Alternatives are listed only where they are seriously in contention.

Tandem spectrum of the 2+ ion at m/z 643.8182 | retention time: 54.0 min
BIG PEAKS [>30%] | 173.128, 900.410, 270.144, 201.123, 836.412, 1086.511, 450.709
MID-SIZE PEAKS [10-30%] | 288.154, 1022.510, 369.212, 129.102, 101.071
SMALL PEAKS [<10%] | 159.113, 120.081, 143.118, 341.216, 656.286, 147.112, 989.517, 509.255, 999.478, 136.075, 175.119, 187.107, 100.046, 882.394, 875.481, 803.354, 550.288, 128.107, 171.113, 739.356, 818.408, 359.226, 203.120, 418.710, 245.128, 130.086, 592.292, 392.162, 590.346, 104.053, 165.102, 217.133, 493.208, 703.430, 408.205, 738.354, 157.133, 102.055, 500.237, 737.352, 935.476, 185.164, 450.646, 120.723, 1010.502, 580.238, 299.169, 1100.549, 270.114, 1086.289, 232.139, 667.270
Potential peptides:
1) TVSVPFM(ox)TSSSK - very high
Theoretical neutral mass: 1285.6224 Da
Cleavages seen: 8 of 11
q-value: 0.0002
Neutral mass: 1285.622 Da
Residues the ladder does not order: T1-V2
Matched peaks:
a2: 173.128
y8: 900.410
b3-H2O: 270.144
b2: 201.123
y8-CH4SO: 836.412
y10: 1086.511
y8(2+): 450.709
b3: 288.154
y10-CH4SO: 1022.510
b4-H2O: 369.212
y1-H2O: 129.102
int(VS-CO): 159.113
F immonium: 120.081
y6: 656.286
y1: 147.112
y5: 509.255
y9: 999.478
int(VS): 187.107
y8-H2O: 882.394
y7: 803.354
y7-CH4SO: 739.356
y8-CH4SO(2+): 418.710
int(PF): 245.128
y1-NH3: 130.086
y6-CH4SO: 592.292
int(PFM(ox)): 392.162
M immonium: 104.053
int(PF-CO): 217.133
int(PFM(ox)T): 493.208
y4: 408.205
y9-CH4SO: 935.476
int(PFM(ox)TS): 580.238
int(PFM(ox)TSS): 667.270
Probably mixed in: GLQNGDLATSAIK (2+, m/z 644.35): b2 171.113, b3 299.169, y6 590.346, y7 703.430, y9 875.481, y10 989.517

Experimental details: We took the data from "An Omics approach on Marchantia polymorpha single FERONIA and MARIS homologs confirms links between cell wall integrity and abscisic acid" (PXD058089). Taxonomy: Marchantia polymorpha. Conditions of this sample: run type: fraction series; material: thallus with rhizoids; pooled conditions: Tak-1, Tak-2, Mpfer-1, Mpmri-1; extract: strong cation exchange fractionation; fraction: SCX fraction 6. Enzymatic digestion was performed using trypsin. Instrument used: Q Exactive Plus. Fragmentation used: HCD.